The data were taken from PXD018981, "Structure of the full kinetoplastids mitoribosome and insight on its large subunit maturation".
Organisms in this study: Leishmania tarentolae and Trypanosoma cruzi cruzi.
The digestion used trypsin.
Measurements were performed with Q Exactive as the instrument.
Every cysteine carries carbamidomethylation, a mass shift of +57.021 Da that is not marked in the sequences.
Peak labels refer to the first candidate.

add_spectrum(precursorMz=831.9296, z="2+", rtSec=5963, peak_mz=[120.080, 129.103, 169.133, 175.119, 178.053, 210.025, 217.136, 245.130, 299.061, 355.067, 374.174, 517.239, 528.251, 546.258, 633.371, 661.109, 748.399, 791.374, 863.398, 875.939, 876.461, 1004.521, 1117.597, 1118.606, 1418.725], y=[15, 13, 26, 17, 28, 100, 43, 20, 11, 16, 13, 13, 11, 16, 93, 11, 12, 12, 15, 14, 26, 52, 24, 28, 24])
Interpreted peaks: 175.119 [y1]; 633.371 [y5]; 748.399 [y6]; 876.461 [y7]; 1004.521 [y8]; 1117.597 [y9]; 1418.725 [y12]; 245.130 [b2]; 374.174 [b3]; 546.258 [b5]; 528.251 [b5-H2O]; 217.136 [a2]; 1118.606 [y9 isotope]
Peptide: LMETAIQQDPVYVR - secure, 99%
Modifications: none
Formula: C73H119N19O23S
Calculated mass: 1661.8447 Da
Precursor error: -0.0 ppm
Intensity explained: 58%
Cleavages seen: 8 of 13
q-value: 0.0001